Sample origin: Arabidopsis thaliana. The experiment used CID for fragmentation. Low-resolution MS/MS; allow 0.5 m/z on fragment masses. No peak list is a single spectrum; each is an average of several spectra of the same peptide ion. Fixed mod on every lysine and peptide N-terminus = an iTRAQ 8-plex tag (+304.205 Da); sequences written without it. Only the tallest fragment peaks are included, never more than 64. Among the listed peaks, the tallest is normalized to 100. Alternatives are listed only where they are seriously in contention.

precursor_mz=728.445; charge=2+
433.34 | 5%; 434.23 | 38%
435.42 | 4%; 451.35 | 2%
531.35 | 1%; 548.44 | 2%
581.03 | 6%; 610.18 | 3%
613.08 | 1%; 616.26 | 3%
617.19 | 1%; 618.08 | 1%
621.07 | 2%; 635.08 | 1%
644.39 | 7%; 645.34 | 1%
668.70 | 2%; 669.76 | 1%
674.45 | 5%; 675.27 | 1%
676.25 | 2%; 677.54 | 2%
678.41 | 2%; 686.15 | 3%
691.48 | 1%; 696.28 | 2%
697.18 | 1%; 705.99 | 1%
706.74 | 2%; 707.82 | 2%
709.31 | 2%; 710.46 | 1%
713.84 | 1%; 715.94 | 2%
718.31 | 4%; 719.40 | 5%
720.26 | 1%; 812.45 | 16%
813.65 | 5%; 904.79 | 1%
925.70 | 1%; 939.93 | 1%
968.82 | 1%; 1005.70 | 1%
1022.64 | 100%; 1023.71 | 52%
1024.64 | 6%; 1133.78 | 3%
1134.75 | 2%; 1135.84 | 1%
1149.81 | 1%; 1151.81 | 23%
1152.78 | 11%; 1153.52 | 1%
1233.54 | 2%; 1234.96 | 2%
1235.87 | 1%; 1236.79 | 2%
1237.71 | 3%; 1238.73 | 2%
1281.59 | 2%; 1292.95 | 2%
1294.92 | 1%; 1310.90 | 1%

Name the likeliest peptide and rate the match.
EPIPVTQLVR
Est. probability: 0.98

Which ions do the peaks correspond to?
434.23 b1
435.42 b1 isotope
644.39 b3
645.34 b3 isotope
719.40 precursor-H2O 2+
812.45 y7
813.65 y7 isotope
1022.64 y9
1023.71 y9 isotope